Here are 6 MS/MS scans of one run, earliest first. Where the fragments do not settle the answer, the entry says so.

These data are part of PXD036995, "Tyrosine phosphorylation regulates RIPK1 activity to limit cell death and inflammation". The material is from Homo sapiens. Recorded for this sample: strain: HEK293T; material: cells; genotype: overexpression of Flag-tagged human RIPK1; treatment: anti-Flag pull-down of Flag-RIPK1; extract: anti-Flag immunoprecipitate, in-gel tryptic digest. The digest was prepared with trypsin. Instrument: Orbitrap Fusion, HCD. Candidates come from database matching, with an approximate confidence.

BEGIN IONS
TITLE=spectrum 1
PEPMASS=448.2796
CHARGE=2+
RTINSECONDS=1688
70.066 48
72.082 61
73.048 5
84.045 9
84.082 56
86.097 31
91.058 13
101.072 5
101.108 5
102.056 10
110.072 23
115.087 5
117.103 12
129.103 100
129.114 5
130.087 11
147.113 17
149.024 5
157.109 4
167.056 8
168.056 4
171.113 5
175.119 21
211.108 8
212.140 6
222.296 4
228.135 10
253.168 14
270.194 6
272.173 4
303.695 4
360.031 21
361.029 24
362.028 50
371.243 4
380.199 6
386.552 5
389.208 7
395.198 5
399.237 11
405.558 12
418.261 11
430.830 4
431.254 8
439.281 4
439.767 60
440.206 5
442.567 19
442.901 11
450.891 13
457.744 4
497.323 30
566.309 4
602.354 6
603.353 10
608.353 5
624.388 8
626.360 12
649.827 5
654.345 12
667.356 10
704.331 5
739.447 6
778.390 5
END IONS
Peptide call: RLVQE[-18.0106]IR 0.60 or something unlisted 0.40
Matched peaks: 175.12 -> y_1 | 399.24 -> y_3 | 626.36 -> y_5 | 739.45 -> y_6 | 270.19 -> b_2 | 497.32 -> b_4 | 608.35 -> b_5 | 157.11 -> y_1-18 | 253.17 -> b_2-17 | 129.11 -> a_1 | 439.77 -> prec-17^2+ | 72.08 -> V immonium | 84.05 -> Q-17 immonium | 86.10 -> L/I immonium | 101.07 -> Q immonium

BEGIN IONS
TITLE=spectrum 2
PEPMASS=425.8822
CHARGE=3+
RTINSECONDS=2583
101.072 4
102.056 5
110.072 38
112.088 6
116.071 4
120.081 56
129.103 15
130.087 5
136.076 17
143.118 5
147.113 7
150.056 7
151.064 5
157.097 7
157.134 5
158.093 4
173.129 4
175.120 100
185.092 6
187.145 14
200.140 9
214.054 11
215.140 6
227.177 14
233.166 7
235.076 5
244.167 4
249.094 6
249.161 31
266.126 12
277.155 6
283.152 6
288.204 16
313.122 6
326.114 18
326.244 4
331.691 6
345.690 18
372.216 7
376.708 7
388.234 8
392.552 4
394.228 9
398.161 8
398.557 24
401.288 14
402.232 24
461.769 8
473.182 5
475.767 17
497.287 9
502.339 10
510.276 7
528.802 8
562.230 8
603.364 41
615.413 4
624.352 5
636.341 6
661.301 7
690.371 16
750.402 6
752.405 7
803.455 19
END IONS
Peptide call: HGRPLELFC[+47.9847]R 0.40 or something unlisted 0.60
Matched peaks: 175.12 -> y_1 | 326.11 -> y_2 | 473.18 -> y_3 | 690.37 -> b_6 | 345.69 -> b_6^2+ | 803.46 -> b_7 | 402.23 -> b_7^2+ | 475.77 -> b_8^2+ | 158.09 -> y_1-17 | 102.06 -> E immonium | 110.07 -> H immonium | 112.09 -> R-17 immonium | 120.08 -> F immonium

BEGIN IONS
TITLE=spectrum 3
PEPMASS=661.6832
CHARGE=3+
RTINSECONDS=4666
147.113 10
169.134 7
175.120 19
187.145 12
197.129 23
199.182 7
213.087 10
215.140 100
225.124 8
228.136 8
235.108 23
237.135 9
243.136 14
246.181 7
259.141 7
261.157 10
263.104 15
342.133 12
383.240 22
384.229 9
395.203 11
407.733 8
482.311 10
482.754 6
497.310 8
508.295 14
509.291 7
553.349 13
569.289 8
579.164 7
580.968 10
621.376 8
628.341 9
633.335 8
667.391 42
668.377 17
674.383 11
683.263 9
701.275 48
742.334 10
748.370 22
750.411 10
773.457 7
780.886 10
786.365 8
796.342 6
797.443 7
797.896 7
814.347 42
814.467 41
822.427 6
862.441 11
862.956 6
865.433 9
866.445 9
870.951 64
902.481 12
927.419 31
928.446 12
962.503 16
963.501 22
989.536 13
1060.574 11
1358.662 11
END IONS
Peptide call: EIPN[+0.9840]GNTSELIFNAVHVK 0.75 or EIPNGN[+0.9840]TSELIFNAVHVK 0.15
The fragments leave the site open.
Matched peaks (first sequence): 147.11 -> y_1 | 246.18 -> y_2 | 383.24 -> y_3 | 482.31 -> y_4 | 553.35 -> y_5 | 667.39 -> y_6 | 814.47 -> y_7 | 407.73 -> y_7^2+ | 822.43 -> y_15^2+ | 870.95 -> y_16^2+ | 580.97 -> y_16^3+ | 243.14 -> b_2 | 814.35 -> b_8 | 797.44 -> y_7-17 | 862.44 -> y_16-17^2+ | 225.12 -> b_2-18 | 796.34 -> b_8-18 | 215.14 -> a_2 | 786.37 -> a_8 | 213.09 -> int PN[+0.9840] | 237.14 -> int VH

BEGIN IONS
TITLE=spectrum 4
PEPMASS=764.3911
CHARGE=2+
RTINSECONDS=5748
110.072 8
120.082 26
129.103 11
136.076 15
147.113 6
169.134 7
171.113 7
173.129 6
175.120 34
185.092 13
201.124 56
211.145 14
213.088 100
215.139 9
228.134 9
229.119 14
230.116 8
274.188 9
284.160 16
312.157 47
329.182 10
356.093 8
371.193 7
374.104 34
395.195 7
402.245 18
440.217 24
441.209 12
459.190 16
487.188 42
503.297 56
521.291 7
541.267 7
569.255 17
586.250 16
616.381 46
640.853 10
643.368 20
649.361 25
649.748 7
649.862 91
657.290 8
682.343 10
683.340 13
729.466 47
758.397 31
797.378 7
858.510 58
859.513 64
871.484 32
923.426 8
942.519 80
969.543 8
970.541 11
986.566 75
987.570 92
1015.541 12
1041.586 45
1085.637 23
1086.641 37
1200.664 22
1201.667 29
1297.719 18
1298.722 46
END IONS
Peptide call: C[+39.9949]TEIVAIDALHFR 0.70 or something unlisted 0.30
Matched peaks: 175.12 -> y_1 | 643.37 -> y_5 | 758.40 -> y_6 | 871.48 -> y_7 | 942.52 -> y_8 | 1041.59 -> y_9 | 521.29 -> y_9^2+ | 374.10 -> b_3 | 487.19 -> b_4 | 586.25 -> b_5 | 657.29 -> b_6 | 371.19 -> y_6-17^2+ | 356.09 -> b_3-18 | 459.19 -> a_4 | 110.07 -> H immonium | 120.08 -> F immonium

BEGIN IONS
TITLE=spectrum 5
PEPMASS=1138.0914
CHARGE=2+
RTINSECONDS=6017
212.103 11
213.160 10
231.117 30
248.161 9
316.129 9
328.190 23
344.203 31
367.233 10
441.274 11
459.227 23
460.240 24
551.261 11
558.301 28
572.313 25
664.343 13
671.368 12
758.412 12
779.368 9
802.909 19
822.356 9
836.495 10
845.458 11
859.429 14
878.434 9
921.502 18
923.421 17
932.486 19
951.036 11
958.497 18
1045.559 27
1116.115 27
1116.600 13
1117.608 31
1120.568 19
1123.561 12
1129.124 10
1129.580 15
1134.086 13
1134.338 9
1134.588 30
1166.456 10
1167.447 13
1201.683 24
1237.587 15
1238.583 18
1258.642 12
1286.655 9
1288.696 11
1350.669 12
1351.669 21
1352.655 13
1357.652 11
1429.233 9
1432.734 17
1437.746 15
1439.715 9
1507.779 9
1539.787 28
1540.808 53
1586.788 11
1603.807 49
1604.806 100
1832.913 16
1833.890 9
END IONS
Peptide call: MVLVDLPGVINTVTSGM[+15.9949]APDTK as its M+1 isotope 0.30 or MVLVDLPGVIN[+0.9840]TVTSGM[+15.9949]APDTK 0.15 or something unlisted 0.55
Either deamidation, or the instrument picked a heavier isotope.
Matched peaks (first sequence): 248.16 -> y_2 | 460.24 -> y_4 | 822.36 -> y_8 | 923.42 -> y_9 | 1237.59 -> y_12 | 1350.67 -> y_13 | 1603.81 -> y_16 | 231.12 -> b_2 | 344.20 -> b_3 | 558.30 -> b_5 | 671.37 -> b_6 | 1586.79 -> y_16-17 | 328.19 -> int LVD | 367.23 -> int LPGV | 441.27 -> int LVDL | 1238.58 -> y_12 13C | 1351.67 -> y_13 13C | 1604.81 -> y_16 13C

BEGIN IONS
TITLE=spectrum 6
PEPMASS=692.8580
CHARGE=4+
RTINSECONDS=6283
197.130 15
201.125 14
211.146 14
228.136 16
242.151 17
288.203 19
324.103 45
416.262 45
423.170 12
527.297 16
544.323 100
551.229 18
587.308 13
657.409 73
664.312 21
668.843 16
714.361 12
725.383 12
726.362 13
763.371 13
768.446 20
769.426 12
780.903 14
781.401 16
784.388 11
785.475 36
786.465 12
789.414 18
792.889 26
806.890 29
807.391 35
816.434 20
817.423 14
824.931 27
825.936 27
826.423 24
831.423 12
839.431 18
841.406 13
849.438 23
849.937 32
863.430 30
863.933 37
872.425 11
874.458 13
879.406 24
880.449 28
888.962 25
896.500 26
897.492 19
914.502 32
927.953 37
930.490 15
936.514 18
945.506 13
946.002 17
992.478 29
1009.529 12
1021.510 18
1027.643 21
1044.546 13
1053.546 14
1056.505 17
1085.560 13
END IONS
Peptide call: YC[+57.0215]VQLSQIQAQISALEEQLQQIR with a sodium ion in place of a proton (+21.982 Da); the site is not settled 0.90
Matched peaks: 288.20 -> y_2 | 416.26 -> y_3 | 544.32 -> y_4 | 657.41 -> y_5 | 785.48 -> y_6 | 914.50 -> y_7 | 668.84 -> y_11^2+ | 725.38 -> y_12^2+ | 789.41 -> y_13^2+ | 824.93 -> y_14^2+ | 888.96 -> y_15^2+ | 945.51 -> y_16^2+ | 1009.53 -> y_17^2+ | 324.10 -> b_2 | 423.17 -> b_3 | 551.23 -> b_4 | 664.31 -> b_5 | 879.41 -> b_7 | 992.48 -> b_8 | 527.30 -> y_4-17 | 768.45 -> y_6-17 | 896.50 -> y_7-18 | 897.49 -> y_7-17 | 780.90 -> y_13-17^2+ | 816.43 -> y_14-17^2+ | 880.45 -> y_15-17^2+ | 936.51 -> y_16-18^2+ | 1044.55 -> y_18-17^2+ | 201.13 -> int LS | 228.14 -> int VQ | 242.15 -> int QL | 781.40 -> y_13-17^2+ 13C | 946.00 -> y_16^2+ 13C